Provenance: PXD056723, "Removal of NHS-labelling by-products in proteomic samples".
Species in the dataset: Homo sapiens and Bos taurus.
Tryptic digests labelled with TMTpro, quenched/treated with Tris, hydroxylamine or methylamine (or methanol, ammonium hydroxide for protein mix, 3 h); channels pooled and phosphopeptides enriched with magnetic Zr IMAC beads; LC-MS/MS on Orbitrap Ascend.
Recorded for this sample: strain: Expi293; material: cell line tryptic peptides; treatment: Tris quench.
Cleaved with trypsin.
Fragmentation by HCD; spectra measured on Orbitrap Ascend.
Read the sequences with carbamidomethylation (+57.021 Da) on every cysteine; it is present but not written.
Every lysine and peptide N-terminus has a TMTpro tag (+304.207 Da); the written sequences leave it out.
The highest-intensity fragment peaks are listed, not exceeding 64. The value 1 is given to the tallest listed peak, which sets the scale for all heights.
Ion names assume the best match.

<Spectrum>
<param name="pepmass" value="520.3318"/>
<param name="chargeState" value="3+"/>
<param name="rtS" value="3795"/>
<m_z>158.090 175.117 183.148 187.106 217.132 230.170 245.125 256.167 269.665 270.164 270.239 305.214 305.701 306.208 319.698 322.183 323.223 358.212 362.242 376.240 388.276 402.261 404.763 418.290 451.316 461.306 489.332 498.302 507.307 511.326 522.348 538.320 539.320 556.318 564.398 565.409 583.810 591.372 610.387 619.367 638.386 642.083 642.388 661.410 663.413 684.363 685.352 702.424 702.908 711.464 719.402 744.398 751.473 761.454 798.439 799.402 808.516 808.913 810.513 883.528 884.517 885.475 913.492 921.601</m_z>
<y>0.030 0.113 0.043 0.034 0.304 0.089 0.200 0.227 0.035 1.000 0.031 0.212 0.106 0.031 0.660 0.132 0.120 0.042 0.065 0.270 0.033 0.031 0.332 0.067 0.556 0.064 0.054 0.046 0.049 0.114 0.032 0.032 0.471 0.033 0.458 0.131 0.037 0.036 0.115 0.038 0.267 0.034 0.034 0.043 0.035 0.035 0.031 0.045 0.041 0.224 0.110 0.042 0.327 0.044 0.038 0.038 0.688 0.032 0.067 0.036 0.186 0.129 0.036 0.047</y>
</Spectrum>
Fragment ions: 451.32 y1 +K, 564.40 y2 +L, 808.52 y4 +ML, 404.76 y4^2, 921.60 y5 +L, 461.31 y5^2, 638.39 b3 +YGL, 751.47 b4 +L, 610.39 a3, 358.21 int. LLM, 305.21 whole tag
Top hit: YGLLMLLK
How sure: leaning, 75%
Observed mass: 1557.974 Da